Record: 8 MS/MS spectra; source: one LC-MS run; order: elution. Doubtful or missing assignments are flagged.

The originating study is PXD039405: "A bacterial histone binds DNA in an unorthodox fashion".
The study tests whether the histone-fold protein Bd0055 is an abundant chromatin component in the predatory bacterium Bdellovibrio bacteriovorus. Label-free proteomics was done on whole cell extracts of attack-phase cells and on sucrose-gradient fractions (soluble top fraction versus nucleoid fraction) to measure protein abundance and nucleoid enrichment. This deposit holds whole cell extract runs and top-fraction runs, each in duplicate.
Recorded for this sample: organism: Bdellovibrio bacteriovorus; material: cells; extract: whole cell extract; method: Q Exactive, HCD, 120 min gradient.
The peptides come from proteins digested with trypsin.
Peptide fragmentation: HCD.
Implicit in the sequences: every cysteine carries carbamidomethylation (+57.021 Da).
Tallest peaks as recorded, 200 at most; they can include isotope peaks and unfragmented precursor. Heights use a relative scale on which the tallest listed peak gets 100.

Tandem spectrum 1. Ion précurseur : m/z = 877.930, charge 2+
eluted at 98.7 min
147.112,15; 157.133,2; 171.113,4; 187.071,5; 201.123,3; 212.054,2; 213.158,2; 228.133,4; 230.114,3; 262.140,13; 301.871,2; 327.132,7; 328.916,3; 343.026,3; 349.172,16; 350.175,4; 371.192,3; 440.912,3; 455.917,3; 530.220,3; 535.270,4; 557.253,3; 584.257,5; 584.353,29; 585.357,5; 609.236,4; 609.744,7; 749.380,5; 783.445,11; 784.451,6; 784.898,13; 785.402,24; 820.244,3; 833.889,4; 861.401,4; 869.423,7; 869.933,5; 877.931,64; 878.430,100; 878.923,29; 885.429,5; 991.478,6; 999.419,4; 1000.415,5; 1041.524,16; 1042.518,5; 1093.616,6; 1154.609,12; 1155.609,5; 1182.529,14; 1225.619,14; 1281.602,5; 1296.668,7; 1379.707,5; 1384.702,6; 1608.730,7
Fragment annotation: y1 147.112 | b2 187.071 | a3 230.114 | b6 530.220 | y5 557.253 | y15^2+ 749.380 | y16^2+ 784.898 | y16^2+ isotope 785.402 | y17-NH3^2+ 833.889 | prec-NH3^2+ 869.423 | prec^2+ 877.931 | prec^2+ isotope 878.430 | y8 885.429 | y10 1041.524 | y10 isotope 1042.518 | y11 1154.609 | y11 isotope 1155.609 | y13 1296.668 | b15 1384.702 | b17 1608.730
Best candidate: ADANSAALGVNLTSVSDK, carrying a sodium ion in place of a proton (+21.982 Da) at an undetermined site (confidence 0.90)

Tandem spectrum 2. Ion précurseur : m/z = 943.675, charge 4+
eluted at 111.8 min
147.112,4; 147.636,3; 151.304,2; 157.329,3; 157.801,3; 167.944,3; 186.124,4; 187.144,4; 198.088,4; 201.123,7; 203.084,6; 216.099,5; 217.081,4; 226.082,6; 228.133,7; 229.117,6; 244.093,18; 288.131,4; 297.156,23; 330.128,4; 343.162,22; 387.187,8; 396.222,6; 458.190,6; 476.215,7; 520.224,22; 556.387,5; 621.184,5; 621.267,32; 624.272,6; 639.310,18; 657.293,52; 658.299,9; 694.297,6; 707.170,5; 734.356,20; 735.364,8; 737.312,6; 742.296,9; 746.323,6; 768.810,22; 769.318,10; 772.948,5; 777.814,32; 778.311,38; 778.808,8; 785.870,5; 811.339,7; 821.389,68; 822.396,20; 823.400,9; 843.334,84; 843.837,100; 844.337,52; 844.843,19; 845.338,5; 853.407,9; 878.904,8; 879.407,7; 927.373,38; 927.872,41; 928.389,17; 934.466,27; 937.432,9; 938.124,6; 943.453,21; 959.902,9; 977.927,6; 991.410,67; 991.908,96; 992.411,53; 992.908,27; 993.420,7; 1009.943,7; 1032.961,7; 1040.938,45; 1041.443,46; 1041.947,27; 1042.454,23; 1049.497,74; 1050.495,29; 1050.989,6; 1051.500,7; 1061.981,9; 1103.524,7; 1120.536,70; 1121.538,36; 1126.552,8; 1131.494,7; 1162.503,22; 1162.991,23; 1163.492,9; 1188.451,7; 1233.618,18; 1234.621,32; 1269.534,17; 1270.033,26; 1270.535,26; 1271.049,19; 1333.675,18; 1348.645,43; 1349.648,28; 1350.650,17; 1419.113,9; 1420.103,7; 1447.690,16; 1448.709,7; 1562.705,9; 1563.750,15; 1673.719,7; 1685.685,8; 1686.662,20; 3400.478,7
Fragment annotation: y1 147.112 | int IS 201.123 | int AM 203.084 | int QD-CO 216.099 | int TD 217.081 | int QV 228.133 | int DL 229.117 | int QD 244.093 | int AQP 297.156 | int DVD 330.128 | int VQD 343.162 | y3-H2O 387.187 | int PAQV 396.222 | int QDVD 458.190 | y4 520.224 | y5 621.267 | int PAQVQD 639.310 | b6 657.293 | b6 isotope 658.299 | b20^3+ 694.297 | y6 734.356 | y6 isotope 735.364 | b7-NH3 737.312 | b14^2+ 742.296 | b15-H2O^2+ 768.810 | b15-H2O^2+ isotope 769.318 | b15^2+ 777.814 | b15^2+ isotope 778.311 | b15^2+ 2nd isotope 778.808 | y7 821.389 | y7 isotope 822.396 | y7 2nd isotope 823.400 | b16^2+ 843.334 | b16^2+ isotope 843.837 | b16^2+ 2nd isotope 844.337 | b16^2+ 3rd isotope 844.843 | b18^2+ 927.373 | b18^2+ isotope 927.872 | y8 934.466 | b19^2+ 991.410 | b19^2+ isotope 991.908 | b19^2+ 2nd isotope 992.411 | b19^2+ 3rd isotope 992.908 | b20^2+ 1040.938 | b20^2+ isotope 1041.443 | b20^2+ 2nd isotope 1041.947 | b20^2+ 3rd isotope 1042.454 | y9 1049.497 | y9 isotope 1050.495 | y9 2nd isotope 1051.500 | y10 1120.536 | y10 isotope 1121.538 | b11 1188.451 | y11 1233.618 | y11 isotope 1234.621 | b24^2+ 1269.534 | b24^2+ isotope 1270.033 | b24^2+ 2nd isotope 1270.535 | y12 1348.645 | y12 isotope 1349.648 | y12 2nd isotope 1350.650 | b27^2+ 1419.113
Best candidate: GRDEAQPM[Oxidation]GDDAHSAMPAQVQDVDLADISLTDEEK with an M+1 precursor (confidence 0.99)
Mods: oxidation on M8; Theoretical neutral mass: 3769.6683 Da; Backbone bonds with an ion: 18 of 34; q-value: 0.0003

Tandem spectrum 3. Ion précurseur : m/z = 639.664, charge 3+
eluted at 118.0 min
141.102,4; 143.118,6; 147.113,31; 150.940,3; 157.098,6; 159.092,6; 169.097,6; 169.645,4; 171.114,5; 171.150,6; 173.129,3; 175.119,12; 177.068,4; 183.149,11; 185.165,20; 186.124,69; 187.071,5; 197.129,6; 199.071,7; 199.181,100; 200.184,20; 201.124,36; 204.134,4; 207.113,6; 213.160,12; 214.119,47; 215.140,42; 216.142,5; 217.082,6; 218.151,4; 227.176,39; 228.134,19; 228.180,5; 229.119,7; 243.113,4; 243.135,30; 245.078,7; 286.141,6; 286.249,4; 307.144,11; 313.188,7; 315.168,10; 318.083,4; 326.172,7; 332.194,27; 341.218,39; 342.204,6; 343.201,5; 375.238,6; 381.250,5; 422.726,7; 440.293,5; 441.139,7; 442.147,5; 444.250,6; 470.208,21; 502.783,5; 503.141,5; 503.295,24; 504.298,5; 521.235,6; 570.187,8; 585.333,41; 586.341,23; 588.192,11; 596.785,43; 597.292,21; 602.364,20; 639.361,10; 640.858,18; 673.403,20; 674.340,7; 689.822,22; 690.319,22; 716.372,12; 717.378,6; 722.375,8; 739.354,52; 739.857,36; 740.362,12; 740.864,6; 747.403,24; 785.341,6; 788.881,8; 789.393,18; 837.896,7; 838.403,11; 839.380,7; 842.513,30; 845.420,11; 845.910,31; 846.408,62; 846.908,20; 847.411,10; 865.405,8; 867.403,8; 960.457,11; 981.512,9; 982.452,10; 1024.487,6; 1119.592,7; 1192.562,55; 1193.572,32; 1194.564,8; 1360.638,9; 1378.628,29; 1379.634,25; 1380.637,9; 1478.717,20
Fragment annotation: y1 147.113 | a2 199.181 | a2 isotope 200.184 | y2-NH3 201.124 | y2 218.151 | b2 227.176 | b2 isotope 228.180 | int NVV 313.188 | y3-NH3 315.168 | int PID 326.172 | y3 332.194 | b3 341.218 | b4 440.293 | y6 585.333 | y6 isotope 586.341 | y13^2+ 689.822 | y13^2+ isotope 690.319 | y7 716.372 | y7 isotope 717.378 | y14^2+ 739.354 | y14^2+ isotope 739.857 | y14^2+ 2nd isotope 740.362 | y14^2+ 3rd isotope 740.864 | b7 747.403 | y15^2+ 788.881 | y8 845.420 | y16^2+ 845.910 | y16^2+ isotope 846.408 | y16^2+ 2nd isotope 846.908 | y16^2+ 3rd isotope 847.411 | y9 960.457 | y13-H2O 1360.638 | y13 1378.628 | y13 isotope 1379.634 | y13 2nd isotope 1380.637
Best candidate: IINVVGEPIDEMGPVNAK plus a sodium ion in place of a proton (+21.982 Da), site not determined (confidence 0.90)

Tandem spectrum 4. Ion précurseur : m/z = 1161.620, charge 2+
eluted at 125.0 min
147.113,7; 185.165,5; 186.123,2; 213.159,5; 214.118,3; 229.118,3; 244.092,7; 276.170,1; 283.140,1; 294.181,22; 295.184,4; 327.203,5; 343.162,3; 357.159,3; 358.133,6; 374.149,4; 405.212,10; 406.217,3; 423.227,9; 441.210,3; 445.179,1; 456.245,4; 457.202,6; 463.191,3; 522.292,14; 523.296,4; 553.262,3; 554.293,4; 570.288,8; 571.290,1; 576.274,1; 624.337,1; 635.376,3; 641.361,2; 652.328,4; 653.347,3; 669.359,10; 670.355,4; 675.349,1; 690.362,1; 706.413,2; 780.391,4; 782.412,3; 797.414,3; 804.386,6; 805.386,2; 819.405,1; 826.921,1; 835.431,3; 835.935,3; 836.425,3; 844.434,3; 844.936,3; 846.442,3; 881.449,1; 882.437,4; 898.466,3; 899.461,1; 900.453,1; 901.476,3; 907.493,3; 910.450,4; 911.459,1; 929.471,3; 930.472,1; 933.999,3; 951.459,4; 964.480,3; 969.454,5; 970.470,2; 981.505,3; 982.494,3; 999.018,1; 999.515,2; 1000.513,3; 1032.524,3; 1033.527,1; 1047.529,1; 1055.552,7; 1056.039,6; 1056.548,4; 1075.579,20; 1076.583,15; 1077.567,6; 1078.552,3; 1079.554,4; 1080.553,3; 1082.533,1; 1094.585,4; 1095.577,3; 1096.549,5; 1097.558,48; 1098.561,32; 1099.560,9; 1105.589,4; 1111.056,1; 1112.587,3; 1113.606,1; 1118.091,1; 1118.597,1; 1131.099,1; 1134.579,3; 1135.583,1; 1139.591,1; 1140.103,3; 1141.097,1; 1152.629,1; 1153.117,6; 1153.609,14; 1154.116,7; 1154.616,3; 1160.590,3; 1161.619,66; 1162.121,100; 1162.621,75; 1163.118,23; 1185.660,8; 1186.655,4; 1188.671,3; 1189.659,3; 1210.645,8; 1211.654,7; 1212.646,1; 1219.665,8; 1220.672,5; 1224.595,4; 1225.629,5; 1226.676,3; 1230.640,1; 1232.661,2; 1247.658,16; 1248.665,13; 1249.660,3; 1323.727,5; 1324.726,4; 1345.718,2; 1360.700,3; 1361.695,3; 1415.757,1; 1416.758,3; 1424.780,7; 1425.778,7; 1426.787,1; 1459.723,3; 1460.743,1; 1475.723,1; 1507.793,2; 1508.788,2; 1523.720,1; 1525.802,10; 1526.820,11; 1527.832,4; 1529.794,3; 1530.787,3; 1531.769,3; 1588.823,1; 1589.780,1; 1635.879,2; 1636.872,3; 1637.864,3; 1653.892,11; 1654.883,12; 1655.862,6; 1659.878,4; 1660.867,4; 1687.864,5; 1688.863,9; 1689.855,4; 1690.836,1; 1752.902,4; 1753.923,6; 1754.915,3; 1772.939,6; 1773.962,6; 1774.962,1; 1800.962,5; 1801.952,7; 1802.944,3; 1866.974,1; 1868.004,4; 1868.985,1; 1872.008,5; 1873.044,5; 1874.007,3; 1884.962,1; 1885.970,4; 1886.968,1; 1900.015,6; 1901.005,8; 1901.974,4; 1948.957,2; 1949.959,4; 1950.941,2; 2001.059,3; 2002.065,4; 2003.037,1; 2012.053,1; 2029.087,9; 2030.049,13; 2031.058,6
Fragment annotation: no ion series assigned
Best candidate: no reliable match

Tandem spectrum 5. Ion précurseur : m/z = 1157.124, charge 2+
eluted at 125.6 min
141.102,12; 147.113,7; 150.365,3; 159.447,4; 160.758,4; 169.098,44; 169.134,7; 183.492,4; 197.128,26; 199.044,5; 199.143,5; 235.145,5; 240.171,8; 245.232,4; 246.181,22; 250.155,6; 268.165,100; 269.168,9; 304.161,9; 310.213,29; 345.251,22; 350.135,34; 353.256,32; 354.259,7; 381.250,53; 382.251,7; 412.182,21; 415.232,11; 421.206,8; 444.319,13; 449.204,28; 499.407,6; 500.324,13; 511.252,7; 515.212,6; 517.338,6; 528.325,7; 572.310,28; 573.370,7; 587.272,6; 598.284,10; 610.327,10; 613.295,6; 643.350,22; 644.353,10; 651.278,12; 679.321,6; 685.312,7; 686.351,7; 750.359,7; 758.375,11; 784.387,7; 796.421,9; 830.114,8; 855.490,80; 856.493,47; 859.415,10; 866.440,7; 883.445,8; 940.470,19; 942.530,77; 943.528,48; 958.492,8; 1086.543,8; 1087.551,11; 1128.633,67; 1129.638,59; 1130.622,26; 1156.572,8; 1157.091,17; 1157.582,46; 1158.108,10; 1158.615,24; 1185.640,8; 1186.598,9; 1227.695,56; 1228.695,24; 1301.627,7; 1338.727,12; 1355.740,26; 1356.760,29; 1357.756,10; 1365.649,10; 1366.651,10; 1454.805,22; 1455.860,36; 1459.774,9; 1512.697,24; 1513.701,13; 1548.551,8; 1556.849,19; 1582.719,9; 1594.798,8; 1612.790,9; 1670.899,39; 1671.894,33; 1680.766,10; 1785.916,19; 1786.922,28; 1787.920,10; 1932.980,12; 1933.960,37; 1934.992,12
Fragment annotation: a2 141.102 | y1 147.113 | b2 169.098 | int PV-CO 169.134 | int PV 197.128 | int VV 199.143 | a3 240.171 | y2 246.181 | b3-H2O 250.155 | b3 268.165 | b3 isotope 269.168 | int PVI 310.213 | y3 345.251 | a4 353.256 | a4 isotope 354.259 | b4 381.250 | b4 isotope 382.251 | int PANE 412.182 | y4 444.319 | a5 500.324 | int PANEV 511.252 | b5 528.325 | int PVIFD 572.310 | y5 573.370 | b6 643.350 | b6 isotope 644.353 | b7 758.375 | y8 855.490 | y8 isotope 856.493 | b8 859.415 | b9-H2O 940.470 | y9 942.530 | y9 isotope 943.528 | b9 958.492 | b10 1086.543 | b10 isotope 1087.551 | y11 1128.633 | y11 isotope 1129.638 | y12 1227.695 | y12 isotope 1228.695 | y13-NH3 1338.727 | y13 1355.740 | y14 1454.805 | y16 1670.899 | y16 isotope 1671.894 | y17 1785.916 | y17 isotope 1786.922 | y17 2nd isotope 1787.920 | y18 1932.980
Best candidate: APVIFDN[Deamidated]TVQVSVSPANEVVVK (confidence 0.98)
Mods: deamidation on N7; Theoretical neutral mass: 2312.2264 Da; Backbone bonds with an ion: 17 of 21; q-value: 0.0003

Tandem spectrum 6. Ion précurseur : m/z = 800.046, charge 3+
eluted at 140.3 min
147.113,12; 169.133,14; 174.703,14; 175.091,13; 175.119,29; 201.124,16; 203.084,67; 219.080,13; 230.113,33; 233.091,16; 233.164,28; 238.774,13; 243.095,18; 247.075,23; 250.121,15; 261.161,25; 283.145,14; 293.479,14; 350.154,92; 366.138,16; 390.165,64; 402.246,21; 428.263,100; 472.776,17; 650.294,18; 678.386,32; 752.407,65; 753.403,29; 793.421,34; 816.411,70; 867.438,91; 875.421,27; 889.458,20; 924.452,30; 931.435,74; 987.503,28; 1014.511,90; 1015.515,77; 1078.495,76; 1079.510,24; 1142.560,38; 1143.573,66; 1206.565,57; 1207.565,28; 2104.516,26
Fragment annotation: a2 175.091 | y1 175.119 | b2 203.084 | int GAT 230.113 | y4-NH3^2+ 283.145 | b3 350.154 | y6-CH4SO 752.407 | y6 816.411 | y7-CH4SO 867.438 | y7 931.435 | y8-CH4SO 1014.511 | y8-CH4SO isotope 1015.515 | y8 1078.495 | y10-CH4SO 1142.560 | y10 1206.565 | y10 isotope 1207.565
Best candidate: MAFLSN[Deamidated]GIGATQGAFDSFM[Oxidation]FLR (confidence 0.85); alternatively other (confidence 0.15)
Mods: deamidation on N6 and oxidation on M19; Theoretical neutral mass: 2397.1133 Da; Backbone bonds with an ion: 7 of 21

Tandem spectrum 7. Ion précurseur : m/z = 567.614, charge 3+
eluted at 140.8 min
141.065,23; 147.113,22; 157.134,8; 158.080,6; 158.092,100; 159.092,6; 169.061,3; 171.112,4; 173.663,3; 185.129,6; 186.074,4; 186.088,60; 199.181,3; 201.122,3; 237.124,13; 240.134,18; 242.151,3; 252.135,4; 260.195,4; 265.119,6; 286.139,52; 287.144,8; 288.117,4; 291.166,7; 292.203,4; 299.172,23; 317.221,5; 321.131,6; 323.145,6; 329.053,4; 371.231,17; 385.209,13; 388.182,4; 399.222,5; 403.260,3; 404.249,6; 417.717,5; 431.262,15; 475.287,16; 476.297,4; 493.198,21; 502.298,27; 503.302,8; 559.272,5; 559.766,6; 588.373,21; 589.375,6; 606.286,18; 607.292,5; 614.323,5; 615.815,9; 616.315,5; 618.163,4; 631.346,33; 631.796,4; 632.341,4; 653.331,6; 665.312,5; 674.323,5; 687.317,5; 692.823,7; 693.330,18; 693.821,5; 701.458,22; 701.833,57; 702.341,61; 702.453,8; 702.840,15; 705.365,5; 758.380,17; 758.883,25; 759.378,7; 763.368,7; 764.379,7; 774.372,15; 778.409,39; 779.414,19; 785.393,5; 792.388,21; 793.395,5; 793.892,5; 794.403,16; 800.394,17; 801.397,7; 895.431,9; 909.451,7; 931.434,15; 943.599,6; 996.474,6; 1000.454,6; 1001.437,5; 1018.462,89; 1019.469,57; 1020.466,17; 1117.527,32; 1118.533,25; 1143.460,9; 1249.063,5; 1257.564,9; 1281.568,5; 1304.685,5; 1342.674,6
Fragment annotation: no ion series assigned
Best candidate: unassigned

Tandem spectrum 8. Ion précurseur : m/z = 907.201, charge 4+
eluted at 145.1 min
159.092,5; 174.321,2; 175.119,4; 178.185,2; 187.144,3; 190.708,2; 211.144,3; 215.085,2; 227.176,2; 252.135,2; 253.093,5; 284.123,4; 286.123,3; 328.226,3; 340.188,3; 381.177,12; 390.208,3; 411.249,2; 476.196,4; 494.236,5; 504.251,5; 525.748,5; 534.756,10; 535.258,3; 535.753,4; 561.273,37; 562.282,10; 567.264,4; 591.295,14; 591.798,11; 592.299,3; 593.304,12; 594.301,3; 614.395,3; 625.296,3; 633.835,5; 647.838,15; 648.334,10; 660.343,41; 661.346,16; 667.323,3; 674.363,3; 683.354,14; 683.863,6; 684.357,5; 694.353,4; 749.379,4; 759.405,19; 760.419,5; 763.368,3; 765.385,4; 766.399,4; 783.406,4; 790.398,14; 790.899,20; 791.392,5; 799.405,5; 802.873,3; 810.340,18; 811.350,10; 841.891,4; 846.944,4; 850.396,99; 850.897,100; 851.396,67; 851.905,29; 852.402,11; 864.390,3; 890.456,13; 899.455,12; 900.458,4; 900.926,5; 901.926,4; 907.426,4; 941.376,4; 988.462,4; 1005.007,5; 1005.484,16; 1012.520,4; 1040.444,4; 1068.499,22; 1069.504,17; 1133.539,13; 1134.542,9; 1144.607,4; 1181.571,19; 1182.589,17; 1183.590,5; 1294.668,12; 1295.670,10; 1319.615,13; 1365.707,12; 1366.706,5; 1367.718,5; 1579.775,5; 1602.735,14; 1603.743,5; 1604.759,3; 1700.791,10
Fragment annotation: immonium W 159.092 | y1 175.119 | int LL 227.176 | int PPG 252.135 | b2 253.093 | int PGE 284.123 | int TLL 328.226 | int PPGE 381.177 | y3 390.208 | b5 494.236 | y4 504.251 | b11-H2O^2+ 525.748 | b11^2+ 534.756 | b11^2+ isotope 535.258 | y5 561.273 | y11^2+ 567.264 | b12^2+ 591.295 | b12^2+ isotope 591.798 | b12^2+ 2nd isotope 592.299 | b6 593.304 | b13^2+ 647.838 | b13^2+ isotope 648.334 | y6 660.343 | y6 isotope 661.346 | b14^2+ 683.354 | b7 694.353 | y7 759.405 | b8 765.385 | b16-H2O^2+ 790.398 | b16-H2O^2+ isotope 790.899 | b16^2+ 799.405 | y16-NH3^2+ 841.891 | b17-H2O^2+ 846.944 | y16^2+ 850.396 | y16^2+ isotope 850.897 | y16^2+ 2nd isotope 851.396 | y16^2+ 3rd isotope 851.905 | y8 890.456 | y17^2+ 900.926 | y9-NH3 988.462 | y19-H2O^2+ 1005.007 | y9 1005.484 | b11 1068.499 | b11 isotope 1069.504 | y11 1133.539 | y11 isotope 1134.542 | b12 1181.571 | b13 1294.668 | b13 isotope 1295.670 | y12 1319.615 | b14 1365.707 | b14 isotope 1366.706 | b14 2nd isotope 1367.718 | b16-H2O 1579.775 | y15 1602.735 | y15 isotope 1603.743 | y15 2nd isotope 1604.759
Best candidate: DHGALVTASTDLLAMTLLTPPGEWGADMVVGNSQR with an M+2 precursor (confidence 0.99)
Mods: none; Theoretical neutral mass: 3622.7760 Da; Backbone bonds with an ion: 23 of 34; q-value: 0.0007